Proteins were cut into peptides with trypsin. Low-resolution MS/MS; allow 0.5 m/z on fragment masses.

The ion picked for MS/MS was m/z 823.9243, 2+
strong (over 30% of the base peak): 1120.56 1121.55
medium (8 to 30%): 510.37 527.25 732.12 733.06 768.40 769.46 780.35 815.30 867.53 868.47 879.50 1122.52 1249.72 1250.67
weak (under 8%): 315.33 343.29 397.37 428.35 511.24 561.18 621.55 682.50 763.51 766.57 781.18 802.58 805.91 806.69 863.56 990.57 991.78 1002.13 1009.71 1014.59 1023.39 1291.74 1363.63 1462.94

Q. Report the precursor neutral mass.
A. The neutral mass is 1645.834 Da, from (m/z − 1.00728) × 2.

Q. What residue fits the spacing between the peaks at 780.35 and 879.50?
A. The gap amounts to 99.15; the matching residue is valine (V) at residue mass 99.07.

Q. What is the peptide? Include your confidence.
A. AIVNEPGVVFDDIMK [confident, 99%]

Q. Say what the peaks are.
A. [(768.40, "y6"), (867.53, "y7"), (1023.39, "y9"), (1120.56, "y10"), (1249.72, "y11"), (1363.63, "y12"), (682.50, "y12++"), (732.12, "y13++"), (527.25, "b5"), (780.35, "b8"), (879.50, "b9"), (510.37, "b5-NH3"), (763.51, "b8-NH3"), (1009.71, "b10-NH3"), (769.46, "y6 M+1"), (781.18, "b8 M+1"), (868.47, "y7 M+1"), (1121.55, "y10 M+1"), (1250.67, "y11 M+1")]

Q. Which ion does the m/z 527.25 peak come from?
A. m/z 527.25, ion b5, the first 5 residues (AIVNE), charge 1+.

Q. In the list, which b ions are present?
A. b5, b8 and b9.

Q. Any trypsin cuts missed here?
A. None.